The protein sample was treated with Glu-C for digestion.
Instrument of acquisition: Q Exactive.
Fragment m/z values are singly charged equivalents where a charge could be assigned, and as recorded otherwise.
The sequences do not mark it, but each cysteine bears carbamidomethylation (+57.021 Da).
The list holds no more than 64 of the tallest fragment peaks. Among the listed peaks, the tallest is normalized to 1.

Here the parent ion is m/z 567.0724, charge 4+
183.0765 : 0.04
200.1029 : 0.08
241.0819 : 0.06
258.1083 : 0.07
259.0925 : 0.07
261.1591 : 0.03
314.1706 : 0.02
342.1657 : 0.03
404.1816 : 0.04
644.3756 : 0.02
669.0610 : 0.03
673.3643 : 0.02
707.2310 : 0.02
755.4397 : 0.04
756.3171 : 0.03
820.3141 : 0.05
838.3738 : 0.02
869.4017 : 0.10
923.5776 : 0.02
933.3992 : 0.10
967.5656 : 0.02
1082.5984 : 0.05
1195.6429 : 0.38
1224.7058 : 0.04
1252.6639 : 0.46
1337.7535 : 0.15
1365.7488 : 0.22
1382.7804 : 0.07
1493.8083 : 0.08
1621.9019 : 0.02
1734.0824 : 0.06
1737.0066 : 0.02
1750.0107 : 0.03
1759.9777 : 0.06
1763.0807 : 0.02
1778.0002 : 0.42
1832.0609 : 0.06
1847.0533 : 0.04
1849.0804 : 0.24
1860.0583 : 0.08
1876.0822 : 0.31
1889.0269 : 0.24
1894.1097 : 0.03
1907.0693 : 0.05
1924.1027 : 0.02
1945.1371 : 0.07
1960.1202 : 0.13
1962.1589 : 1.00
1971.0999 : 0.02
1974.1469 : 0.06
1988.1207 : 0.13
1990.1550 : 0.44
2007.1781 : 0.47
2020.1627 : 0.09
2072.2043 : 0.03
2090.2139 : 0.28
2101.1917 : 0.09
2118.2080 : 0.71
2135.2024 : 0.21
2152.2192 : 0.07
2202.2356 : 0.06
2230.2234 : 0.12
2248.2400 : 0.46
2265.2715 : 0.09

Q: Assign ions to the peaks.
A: 644.3756 -> y5, 1924.1027 -> y16, 2152.2192 -> y18 +DI, 342.1657 -> b3 +(+42.01)-ADI, 1195.6429 -> b10, 1252.6639 -> b11 +G, 1365.7488 -> b12 +I, 1493.8083 -> b13 +Q, 1621.9019 -> b14 +K, 1778.0002 -> b15 +R, 1990.1550 -> b17 +VI, 2118.2080 -> b18 +Q, 258.1083 -> y2-H2O, 259.0925 -> y2-NH3, 755.4397 -> y6-NH3, 1907.0693 -> y16-NH3, 2020.1627 -> y17-NH3, 2135.2024 -> y18-NH3, 1759.9777 -> b15-H2O, 1860.0583 -> b16-NH3, 2101.1917 -> b18-NH3, 314.1706 -> a3, 1337.7535 -> a12, 1750.0107 -> a15, 1962.1589 -> a17, 2090.2139 -> a18, 2265.2715 -> parent

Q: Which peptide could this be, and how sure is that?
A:
#1 (+42.01)-ADIIARLREDGIQKRVIQE - 99%

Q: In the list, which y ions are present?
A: y5, y16 and y18.